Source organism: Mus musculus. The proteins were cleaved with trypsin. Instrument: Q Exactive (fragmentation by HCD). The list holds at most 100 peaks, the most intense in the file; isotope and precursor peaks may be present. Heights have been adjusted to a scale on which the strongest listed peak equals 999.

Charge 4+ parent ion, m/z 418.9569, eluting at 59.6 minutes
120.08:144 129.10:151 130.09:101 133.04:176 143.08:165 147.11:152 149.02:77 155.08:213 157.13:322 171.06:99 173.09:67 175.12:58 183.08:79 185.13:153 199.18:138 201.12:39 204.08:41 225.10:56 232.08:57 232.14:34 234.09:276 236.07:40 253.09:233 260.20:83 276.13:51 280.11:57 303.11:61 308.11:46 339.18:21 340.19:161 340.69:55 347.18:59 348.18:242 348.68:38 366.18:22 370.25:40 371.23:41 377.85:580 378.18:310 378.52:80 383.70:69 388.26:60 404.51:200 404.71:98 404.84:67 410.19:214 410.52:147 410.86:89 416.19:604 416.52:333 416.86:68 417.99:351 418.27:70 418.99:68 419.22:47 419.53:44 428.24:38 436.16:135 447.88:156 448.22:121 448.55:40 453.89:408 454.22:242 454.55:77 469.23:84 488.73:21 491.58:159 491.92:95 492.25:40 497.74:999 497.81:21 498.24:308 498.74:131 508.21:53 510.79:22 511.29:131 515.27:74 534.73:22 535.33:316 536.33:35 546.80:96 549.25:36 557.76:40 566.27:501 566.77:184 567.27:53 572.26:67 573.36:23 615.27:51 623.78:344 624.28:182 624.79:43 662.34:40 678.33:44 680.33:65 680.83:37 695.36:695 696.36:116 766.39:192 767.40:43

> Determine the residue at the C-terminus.
R = arginine.

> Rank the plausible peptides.
EALIDHGEEFSGRGR
Match probability: 99%
Next best: -

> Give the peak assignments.
| m/z | ion |
|---|---|
| 120.08 | imm F |
| 130.09 | y(3)+++ |
| 157.13 | int. AL-CO |
| 173.09 | a(2) |
| 175.12 | y(1) |
| 183.08 | b(2)-H2O |
| 185.13 | int. AL |
| 225.10 | int. DH-CO |
| 232.14 | y(2) |
| 253.09 | int. DH |
| 340.19 | y(6)++ |
| 340.69 | y(6)++ isotope |
| 366.18 | int. IDH |
| 377.85 | y(10)+++ |
| 378.18 | y(10)+++ isotope |
| 378.52 | y(10)+++ 2nd isotope |
| 404.71 | y(7)++ |
| 416.19 | y(11)+++ |
| 416.52 | y(11)+++ isotope |
| 416.86 | y(11)+++ 2nd isotope |
| 428.24 | y(4)-NH3 |
| 453.89 | y(12)+++ |
| 454.22 | y(12)+++ isotope |
| 454.55 | y(12)+++ 2nd isotope |
| 469.23 | y(8)++ |
| 488.73 | y(9)-H2O++ |
| 491.58 | y(13)+++ |
| 491.92 | y(13)+++ isotope |
| 492.25 | y(13)+++ 2nd isotope |
| 497.74 | y(9)++ |
| 498.24 | y(9)++ isotope |
| 498.74 | y(9)++ 2nd isotope |
| 515.27 | y(5)-NH3 |
| 557.76 | y(10)-NH3++ |
| 566.27 | y(10)++ |
| 566.77 | y(10)++ isotope |
| 567.27 | y(10)++ 2nd isotope |
| 615.27 | y(11)-NH3++ |
| 623.78 | y(11)++ |
| 624.28 | y(11)++ isotope |
| 624.79 | y(11)++ 2nd isotope |
| 662.34 | y(6)-NH3 |
| 680.33 | y(12)++ |
| 680.83 | y(12)++ isotope |

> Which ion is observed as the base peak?
The peak at m/z 497.74 belongs to y(9)++, i.e. the last 9 residues (GEEFSGRGR), charge 2+.

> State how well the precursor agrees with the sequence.
The m/z should be 418.9564 in theory, so the error is +1.2 ppm.

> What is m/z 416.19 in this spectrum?
At m/z 416.19 the ion is y(11)+++, which denotes the last 11 residues (DHGEEFSGRGR), charge 3+.

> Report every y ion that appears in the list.
y1, y2, y3, y6, y7, y8, y9, y10, y11, y12 and y13.